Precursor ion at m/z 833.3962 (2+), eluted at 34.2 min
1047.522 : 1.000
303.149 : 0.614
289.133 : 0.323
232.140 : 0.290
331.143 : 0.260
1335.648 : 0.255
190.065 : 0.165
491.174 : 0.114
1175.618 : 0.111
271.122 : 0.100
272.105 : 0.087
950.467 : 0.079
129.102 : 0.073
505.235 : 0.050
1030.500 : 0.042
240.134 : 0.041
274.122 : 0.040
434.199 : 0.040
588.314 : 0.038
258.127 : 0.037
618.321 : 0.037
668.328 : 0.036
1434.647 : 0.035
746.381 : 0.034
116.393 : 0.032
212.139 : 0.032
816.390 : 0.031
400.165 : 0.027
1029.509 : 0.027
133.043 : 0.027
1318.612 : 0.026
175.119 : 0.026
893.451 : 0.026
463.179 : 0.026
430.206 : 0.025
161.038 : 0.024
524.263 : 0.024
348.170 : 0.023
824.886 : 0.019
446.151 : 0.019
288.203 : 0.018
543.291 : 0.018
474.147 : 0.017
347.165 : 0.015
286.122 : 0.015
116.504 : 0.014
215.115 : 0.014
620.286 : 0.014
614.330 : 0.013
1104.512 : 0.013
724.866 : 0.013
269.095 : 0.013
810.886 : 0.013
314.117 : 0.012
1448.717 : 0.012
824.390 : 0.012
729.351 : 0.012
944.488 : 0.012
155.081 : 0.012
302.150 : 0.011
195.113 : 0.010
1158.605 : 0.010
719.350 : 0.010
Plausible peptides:
1. (cam)-C(cam)IC(cam)KPGFQLASDGR - fairly confident
Modifications: carbamidomethylation on the N-terminus, carbamidomethylation on C1 and carbamidomethylation on C3; Elemental formula: C69H112N22O22S2; Intensity explained: 85%; Residues whose order the peaks leave open: none
Fragment annotation:
133.043: immonium C(cam)
155.081: internal-PG
175.119: y1
190.065: a1
215.115: y2-NH3
232.140: y2
274.122: internal-IC(cam)
289.133: internal-C(cam)K
302.150: internal-PGF
303.149: a2
331.143: b2
347.165: y3
430.206: internal-PGFQ
434.199: y4
463.179: a3
491.174: b3
505.235: y5
524.263: y10(2+)
543.291: internal-PGFQL
588.314: y11(2+)
614.330: internal-PGFQLA
618.321: y6
668.328: y12(2+)
724.866: y13(2+)
729.351: y7-NH3
746.381: y7
824.390: prec-H2O(2+)
824.886: prec-NH3(2+)
893.451: y8
950.467: y9
1029.509: y10-H2O
1030.500: y10-NH3
1047.522: y10
1175.618: y11
1318.612: y12-NH3
1335.648: y12
1434.647: b12
1448.717: y13

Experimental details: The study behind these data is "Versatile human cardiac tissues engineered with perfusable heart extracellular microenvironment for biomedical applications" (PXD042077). Species of origin: Sus scrofa domesticus. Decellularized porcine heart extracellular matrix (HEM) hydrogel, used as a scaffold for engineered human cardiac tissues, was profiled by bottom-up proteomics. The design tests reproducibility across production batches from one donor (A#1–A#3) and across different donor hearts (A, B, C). Cleaved with trypsin. Mass spectrometer: Q Exactive HF. Fragmentation method: HCD.